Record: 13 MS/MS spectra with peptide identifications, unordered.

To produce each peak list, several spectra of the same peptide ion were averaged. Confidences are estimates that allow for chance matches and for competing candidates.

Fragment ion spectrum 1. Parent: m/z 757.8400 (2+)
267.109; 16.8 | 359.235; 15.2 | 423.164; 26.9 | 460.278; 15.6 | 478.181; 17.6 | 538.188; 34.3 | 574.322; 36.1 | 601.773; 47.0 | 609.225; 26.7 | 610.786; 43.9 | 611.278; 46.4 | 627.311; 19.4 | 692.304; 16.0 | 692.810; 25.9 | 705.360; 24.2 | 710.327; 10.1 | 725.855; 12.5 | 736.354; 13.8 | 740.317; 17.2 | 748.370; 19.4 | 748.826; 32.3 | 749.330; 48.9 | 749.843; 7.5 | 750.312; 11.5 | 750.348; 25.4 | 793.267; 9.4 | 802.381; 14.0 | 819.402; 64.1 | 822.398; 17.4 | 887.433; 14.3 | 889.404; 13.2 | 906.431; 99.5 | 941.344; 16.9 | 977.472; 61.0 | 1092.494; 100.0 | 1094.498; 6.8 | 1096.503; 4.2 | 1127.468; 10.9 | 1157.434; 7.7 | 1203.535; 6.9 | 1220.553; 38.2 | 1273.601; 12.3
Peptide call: MYQDASNMNTALR
Estimated probability: 0.99
Other candidates: n/a
Calculated monoisotopic mass: 1513.6653 Da
Ions assigned: 267.109 is a2; 359.235 is y3; 423.164 is b3; 460.278 is y4; 478.181 is internal-YQDA; 538.188 is b4; 574.322 is y5; 601.773 is y11-H2O++; 609.225 is b5; 610.786 is y11++; 611.278 is y11++ isotope; 692.304 is y12++; 692.810 is y12++ isotope; 705.360 is y6; 748.826 is precursor-H2O++; 749.330 is precursor-H2O++ isotope; 749.843 is precursor-H2O++ 2nd isotope; 793.267 is b7-NH3; 802.381 is y7-NH3; 819.402 is y7; 889.404 is y8-NH3; 906.431 is y8; 941.344 is b8; 977.472 is y9; 1092.494 is y10; 1203.535 is y11-NH3; 1220.553 is y11

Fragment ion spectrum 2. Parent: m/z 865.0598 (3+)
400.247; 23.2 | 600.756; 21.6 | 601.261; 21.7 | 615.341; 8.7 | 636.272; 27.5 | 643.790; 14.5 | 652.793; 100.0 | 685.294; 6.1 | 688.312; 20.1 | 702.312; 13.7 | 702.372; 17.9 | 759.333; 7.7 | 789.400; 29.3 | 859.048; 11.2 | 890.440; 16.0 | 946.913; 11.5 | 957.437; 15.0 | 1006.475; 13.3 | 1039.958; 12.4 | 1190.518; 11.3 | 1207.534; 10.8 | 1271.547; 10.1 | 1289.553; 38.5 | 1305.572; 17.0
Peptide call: NVASGSWGPTSSSAPSDDTSSSQPGVK
Estimated probability: 0.90
Other candidates: n/a
Calculated monoisotopic mass: 2592.1576 Da
Ions assigned: 400.247 is y4; 615.341 is y6; 643.790 is y13-H2O++; 652.793 is y13++; 685.294 is b7-NH3; 688.312 is y14++; 702.312 is b7; 702.372 is y7; 759.333 is b8; 789.400 is y8; 859.048 is precursor-H2O+++; 890.440 is y9; 957.437 is b10; 1190.518 is y25++; 1207.534 is y12; 1271.547 is b14-H2O; 1289.553 is b14

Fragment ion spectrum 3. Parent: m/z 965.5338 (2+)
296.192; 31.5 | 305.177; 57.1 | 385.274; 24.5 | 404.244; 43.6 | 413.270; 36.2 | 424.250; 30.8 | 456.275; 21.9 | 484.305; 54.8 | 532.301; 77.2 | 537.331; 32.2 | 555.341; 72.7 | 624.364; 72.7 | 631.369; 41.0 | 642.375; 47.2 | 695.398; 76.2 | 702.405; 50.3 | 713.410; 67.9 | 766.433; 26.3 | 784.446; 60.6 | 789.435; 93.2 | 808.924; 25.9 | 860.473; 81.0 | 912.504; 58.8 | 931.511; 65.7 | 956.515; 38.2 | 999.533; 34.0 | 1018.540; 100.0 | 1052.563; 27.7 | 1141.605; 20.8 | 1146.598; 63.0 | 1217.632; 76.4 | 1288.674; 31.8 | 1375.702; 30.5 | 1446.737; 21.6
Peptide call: LSLVAASAAQSAASAVQVGTK
Estimated probability: 0.99
Other candidates: n/a
Calculated monoisotopic mass: 1929.0531 Da
Ions assigned: 296.192 is b3-H2O; 305.177 is y3; 385.274 is a4; 404.244 is y4; 413.270 is b4; 484.305 is b5; 532.301 is y5; 537.331 is b6-H2O; 555.341 is b6; 624.364 is b7-H2O; 631.369 is y6; 642.375 is b7; 695.398 is b8-H2O; 702.405 is y7; 713.410 is b8; 766.433 is b9-H2O; 784.446 is b9; 789.435 is y8; 808.924 is y18++; 860.473 is y9; 912.504 is b10; 931.511 is y10; 956.515 is precursor-H2O++; 999.533 is b11; 1018.540 is y11; 1052.563 is b12-H2O; 1141.605 is b13; 1146.598 is y12; 1217.632 is y13; 1288.674 is y14; 1375.702 is y15; 1446.737 is y16

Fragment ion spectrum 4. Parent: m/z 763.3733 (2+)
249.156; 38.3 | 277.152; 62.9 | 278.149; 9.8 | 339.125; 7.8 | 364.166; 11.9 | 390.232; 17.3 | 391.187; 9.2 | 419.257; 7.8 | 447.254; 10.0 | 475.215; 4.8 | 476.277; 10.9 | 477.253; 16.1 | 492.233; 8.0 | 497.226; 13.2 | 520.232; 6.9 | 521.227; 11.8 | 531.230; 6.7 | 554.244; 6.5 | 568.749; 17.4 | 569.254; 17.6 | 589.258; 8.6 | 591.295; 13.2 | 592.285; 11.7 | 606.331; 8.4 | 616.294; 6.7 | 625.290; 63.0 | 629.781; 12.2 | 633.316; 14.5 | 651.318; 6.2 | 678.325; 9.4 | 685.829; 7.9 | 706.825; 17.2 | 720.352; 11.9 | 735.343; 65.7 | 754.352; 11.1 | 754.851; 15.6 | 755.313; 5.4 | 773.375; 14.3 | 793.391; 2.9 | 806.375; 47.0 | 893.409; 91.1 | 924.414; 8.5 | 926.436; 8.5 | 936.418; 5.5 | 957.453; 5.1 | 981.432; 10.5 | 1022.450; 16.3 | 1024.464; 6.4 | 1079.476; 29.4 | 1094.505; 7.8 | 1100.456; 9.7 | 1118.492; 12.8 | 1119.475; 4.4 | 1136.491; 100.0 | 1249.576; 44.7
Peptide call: LYLGGESAGSNIAHH
Estimated probability: 0.99
Other candidates: n/a
Calculated monoisotopic mass: 1524.7321 Da
Ions assigned: 249.156 is a2; 277.152 is b2; 364.166 is y3; 390.232 is b3; 391.187 is internal-YLGG; 419.257 is a4; 447.254 is b4; 477.253 is y4; 531.230 is y11-H2O++; 568.749 is y12++; 569.254 is y12++ isotope; 591.295 is y5; 616.294 is y13-H2O++; 625.290 is y13++; 633.316 is b6; 678.325 is y6; 685.829 is b14++; 706.825 is y14++; 720.352 is b7; 735.343 is y7; 754.352 is precursor-H2O++; 754.851 is precursor-NH3++; 773.375 is b8-H2O; 806.375 is y8; 893.409 is y9; 1022.450 is y10; 1079.476 is y11; 1118.492 is y12-H2O; 1119.475 is y12-NH3; 1136.491 is y12; 1249.576 is y13

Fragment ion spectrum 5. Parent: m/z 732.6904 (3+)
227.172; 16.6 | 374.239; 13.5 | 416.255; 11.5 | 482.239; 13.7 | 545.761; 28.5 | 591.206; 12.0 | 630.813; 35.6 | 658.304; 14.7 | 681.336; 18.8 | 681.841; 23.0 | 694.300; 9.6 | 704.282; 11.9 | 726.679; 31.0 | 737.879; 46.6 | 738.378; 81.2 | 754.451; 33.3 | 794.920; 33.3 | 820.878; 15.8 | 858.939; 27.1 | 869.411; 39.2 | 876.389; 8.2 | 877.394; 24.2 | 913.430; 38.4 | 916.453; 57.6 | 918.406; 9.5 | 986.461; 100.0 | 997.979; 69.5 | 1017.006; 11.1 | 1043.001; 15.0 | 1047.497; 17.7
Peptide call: NSYDEILTGLGRPGGGEEFGK
Estimated probability: 0.90
Other candidates: n/a
Calculated monoisotopic mass: 2195.0495 Da
Ions assigned: 227.172 is internal-IL; 545.761 is y11++; 630.813 is y13++; 681.336 is y14++; 681.841 is y14++ isotope; 704.282 is b6-H2O; 726.679 is precursor-H2O+++; 737.879 is y15++; 738.378 is y15++ isotope; 858.939 is y17++; 877.394 is y9; 916.453 is y18++; 918.406 is b8-H2O; 997.979 is y19++

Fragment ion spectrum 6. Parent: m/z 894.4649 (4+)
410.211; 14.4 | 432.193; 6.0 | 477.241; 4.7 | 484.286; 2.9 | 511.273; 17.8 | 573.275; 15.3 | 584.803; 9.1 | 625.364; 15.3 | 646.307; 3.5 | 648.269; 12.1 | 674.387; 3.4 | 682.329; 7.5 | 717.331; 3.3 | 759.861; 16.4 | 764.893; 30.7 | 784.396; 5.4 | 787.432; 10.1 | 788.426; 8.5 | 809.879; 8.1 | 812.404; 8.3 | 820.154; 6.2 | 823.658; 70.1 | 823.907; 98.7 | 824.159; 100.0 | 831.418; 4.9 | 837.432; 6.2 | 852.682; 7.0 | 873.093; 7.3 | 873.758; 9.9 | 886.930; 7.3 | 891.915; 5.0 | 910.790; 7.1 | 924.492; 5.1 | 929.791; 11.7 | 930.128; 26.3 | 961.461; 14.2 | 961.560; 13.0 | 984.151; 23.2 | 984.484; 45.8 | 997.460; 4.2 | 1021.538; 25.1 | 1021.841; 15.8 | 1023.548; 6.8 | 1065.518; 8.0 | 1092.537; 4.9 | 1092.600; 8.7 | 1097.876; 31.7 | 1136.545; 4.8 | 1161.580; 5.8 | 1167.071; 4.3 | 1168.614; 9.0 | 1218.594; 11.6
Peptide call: LGIPMIYGIDAVHGHNNVYGATIFPHNVGLGATR
Estimated probability: 0.90
Other candidates: n/a
Calculated monoisotopic mass: 3573.8303 Da
Ions assigned: 511.273 is y10++; 584.803 is y11++; 625.364 is b6; 787.432 is y8; 788.426 is b7; 823.658 is y31++++; 823.907 is y31++++ isotope; 824.159 is y31++++ 2nd isotope; 837.432 is y16++; 873.093 is y25+++; 910.790 is y26+++; 924.492 is y9; 929.791 is y27+++; 930.128 is b26+++; 984.151 is y28+++; 984.484 is y28+++ isotope; 1021.538 is y10; 1021.841 is y29+++; 1065.518 is y30+++; 1097.876 is y31+++; 1168.614 is y11

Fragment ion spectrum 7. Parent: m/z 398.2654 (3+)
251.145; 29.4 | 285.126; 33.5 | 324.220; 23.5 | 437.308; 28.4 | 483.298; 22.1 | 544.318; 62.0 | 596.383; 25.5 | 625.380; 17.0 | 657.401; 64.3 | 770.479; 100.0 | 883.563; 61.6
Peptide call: LVPLIIFHLK
Estimated probability: 0.90
Other candidates: n/a
Calculated monoisotopic mass: 1191.7744 Da
Ions assigned: 251.145 is internal-HL; 437.308 is internal-PLII; 544.318 is y4; 657.401 is y5; 770.479 is y6; 883.563 is y7

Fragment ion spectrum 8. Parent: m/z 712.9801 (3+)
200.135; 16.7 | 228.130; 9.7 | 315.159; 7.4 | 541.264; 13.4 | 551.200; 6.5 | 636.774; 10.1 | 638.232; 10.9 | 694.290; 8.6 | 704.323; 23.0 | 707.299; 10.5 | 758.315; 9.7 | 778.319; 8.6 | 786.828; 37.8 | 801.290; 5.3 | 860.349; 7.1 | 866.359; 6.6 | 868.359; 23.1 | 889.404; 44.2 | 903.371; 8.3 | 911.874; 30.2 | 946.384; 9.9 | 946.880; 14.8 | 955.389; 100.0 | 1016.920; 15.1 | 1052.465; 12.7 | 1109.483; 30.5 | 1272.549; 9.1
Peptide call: NLSSYGQDYGYGQYEQHK
Estimated probability: 0.99
Other candidates: n/a
Calculated monoisotopic mass: 2135.9185 Da
Ions assigned: 200.135 is a2; 228.130 is b2; 315.159 is b3; 541.264 is y4; 636.774 is y10++; 694.290 is y11++; 704.323 is y5; 707.299 is precursor-NH3+++; 758.315 is y12++; 778.319 is y13-NH3++; 786.828 is y13++; 868.359 is y14++; 889.404 is y7; 911.874 is y15++; 946.384 is y16-H2O++; 946.880 is y16-NH3++; 955.389 is y16++; 1052.465 is y8; 1109.483 is y9; 1272.549 is y10

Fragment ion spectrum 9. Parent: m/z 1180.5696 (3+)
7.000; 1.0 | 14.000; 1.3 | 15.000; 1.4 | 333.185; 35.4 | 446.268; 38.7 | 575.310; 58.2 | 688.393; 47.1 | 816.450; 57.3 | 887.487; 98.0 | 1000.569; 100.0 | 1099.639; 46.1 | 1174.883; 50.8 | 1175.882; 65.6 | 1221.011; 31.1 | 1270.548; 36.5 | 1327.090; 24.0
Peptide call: LMNLGC[+57.0215]ATGHPSFVMSC[+57.0215]SFTNQVIAQLELWK
Estimated probability: 0.90
Other candidates: n/a
Calculated monoisotopic mass: 3538.6870 Da
Ions assigned: 333.185 is y2; 446.268 is y3; 575.310 is y4; 688.393 is y5; 816.450 is y6; 887.487 is y7; 1000.569 is y8; 1099.639 is y9; 1174.883 is precursor-NH3+++; 1221.011 is b22++; 1270.548 is b23++; 1327.090 is b24++

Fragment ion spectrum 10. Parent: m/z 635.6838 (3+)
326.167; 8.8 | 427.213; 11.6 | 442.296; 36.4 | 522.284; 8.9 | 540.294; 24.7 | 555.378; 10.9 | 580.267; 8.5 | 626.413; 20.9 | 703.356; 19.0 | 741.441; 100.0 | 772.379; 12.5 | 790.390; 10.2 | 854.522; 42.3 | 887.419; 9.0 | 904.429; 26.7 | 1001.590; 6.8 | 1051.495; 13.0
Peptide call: PLDTIYSNFIDALPVVK
Estimated probability: 0.99
Other candidates: n/a
Calculated monoisotopic mass: 1904.0295 Da
Ions assigned: 326.167 is b3; 427.213 is b4; 442.296 is y4; 522.284 is b5-H2O; 540.294 is b5; 555.378 is y5; 626.413 is y6; 703.356 is b6; 741.441 is y7; 772.379 is b7-H2O; 790.390 is b7; 854.522 is y8; 904.429 is b8; 1001.590 is y9; 1051.495 is b9

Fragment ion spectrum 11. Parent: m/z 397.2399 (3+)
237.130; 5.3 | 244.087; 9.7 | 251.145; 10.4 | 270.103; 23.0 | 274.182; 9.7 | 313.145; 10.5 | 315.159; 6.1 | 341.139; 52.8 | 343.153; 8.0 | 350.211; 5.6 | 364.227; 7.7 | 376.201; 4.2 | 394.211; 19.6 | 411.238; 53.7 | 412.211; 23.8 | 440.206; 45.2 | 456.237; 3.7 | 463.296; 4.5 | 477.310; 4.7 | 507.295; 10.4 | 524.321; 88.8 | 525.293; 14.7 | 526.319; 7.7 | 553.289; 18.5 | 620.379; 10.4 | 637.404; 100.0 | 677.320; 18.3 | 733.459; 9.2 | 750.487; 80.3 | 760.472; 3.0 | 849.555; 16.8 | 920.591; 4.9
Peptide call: PGDAVILLHVR
Estimated probability: 0.99
Other candidates: n/a
Calculated monoisotopic mass: 1188.6979 Da
Ions assigned: 237.130 is internal-HV; 244.087 is internal-GDA; 251.145 is internal-LH; 270.103 is b3; 274.182 is y2; 313.145 is a4; 341.139 is b4; 343.153 is internal-GDAV; 350.211 is internal-LHV; 364.227 is internal-LLH; 394.211 is y3-NH3; 411.238 is y3; 412.211 is a5; 440.206 is b5; 463.296 is internal-LLHV; 477.310 is internal-ILLH; 507.295 is y4-NH3; 524.321 is y4; 525.293 is a6; 553.289 is b6; 620.379 is y5-NH3; 637.404 is y5; 733.459 is y6-NH3; 750.487 is y6; 849.555 is y7; 920.591 is y8

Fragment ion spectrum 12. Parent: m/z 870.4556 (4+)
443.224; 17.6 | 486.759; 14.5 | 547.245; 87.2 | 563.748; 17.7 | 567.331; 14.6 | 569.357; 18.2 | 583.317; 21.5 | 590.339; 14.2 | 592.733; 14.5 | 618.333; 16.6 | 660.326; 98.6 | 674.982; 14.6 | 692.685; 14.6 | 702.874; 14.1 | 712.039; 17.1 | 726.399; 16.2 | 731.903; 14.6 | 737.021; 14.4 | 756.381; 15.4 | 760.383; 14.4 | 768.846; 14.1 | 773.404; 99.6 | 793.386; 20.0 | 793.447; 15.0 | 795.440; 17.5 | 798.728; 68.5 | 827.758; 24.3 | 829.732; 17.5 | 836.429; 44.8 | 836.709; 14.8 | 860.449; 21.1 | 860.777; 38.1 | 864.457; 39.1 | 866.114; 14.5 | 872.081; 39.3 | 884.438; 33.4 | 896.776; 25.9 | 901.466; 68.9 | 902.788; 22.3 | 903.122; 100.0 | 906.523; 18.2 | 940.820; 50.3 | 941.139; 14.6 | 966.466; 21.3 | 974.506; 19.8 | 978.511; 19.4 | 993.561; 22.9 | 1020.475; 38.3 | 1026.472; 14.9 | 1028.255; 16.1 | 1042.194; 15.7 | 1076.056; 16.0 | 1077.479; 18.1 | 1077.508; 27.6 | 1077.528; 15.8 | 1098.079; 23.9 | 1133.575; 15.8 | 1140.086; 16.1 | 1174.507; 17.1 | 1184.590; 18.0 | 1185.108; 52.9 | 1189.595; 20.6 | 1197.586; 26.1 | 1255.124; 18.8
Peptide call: NSKPGVPLISPPPHHDIYSIEDLAQLIYDLH
Estimated probability: 0.90
Other candidates: n/a
Calculated monoisotopic mass: 3477.7933 Da
From protein: Ferredoxin-dependent glutamate synthase, chloroplastic (GLSF, P23225)
Protein's organism: Zea mays
Ions assigned: 486.759 is y8++; 547.245 is y4; 583.317 is b6; 660.326 is y5; 702.874 is b14-NH3++; 756.381 is y13-H2O++; 760.383 is b21+++; 773.404 is y6; 793.447 is b8; 798.728 is b22+++; 836.429 is b23+++; 884.438 is y7-NH3; 901.466 is y7; 902.788 is b25+++; 906.523 is b9; 993.561 is b10; 1020.475 is y17-H2O++; 1140.086 is b21++; 1197.586 is b22++

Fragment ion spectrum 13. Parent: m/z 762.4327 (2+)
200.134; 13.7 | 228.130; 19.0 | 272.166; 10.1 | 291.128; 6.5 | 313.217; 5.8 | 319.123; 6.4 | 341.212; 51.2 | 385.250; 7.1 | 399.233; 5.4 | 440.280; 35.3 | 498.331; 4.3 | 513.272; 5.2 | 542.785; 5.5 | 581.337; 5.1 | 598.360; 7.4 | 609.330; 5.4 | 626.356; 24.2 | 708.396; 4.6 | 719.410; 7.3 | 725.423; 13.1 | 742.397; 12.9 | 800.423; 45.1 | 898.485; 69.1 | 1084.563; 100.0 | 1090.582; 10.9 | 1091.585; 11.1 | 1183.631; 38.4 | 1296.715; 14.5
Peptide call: NILVWVGDELLPR
Estimated probability: 0.99
Other candidates: n/a
Calculated monoisotopic mass: 1522.8508 Da
Ions assigned: 200.134 is a2; 228.130 is b2; 272.166 is y2; 313.217 is a3; 341.212 is b3; 385.250 is y3; 399.233 is internal-LVW; 440.280 is b4; 498.331 is y4; 542.785 is y9++; 598.360 is a5; 609.330 is b5-NH3; 626.356 is b5; 708.396 is b6-NH3; 725.423 is b6; 742.397 is y6; 898.485 is y8; 1084.563 is y9; 1183.631 is y10; 1296.715 is y11

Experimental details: The sample analysed here came from Zea mays. Fragmentation method: CID.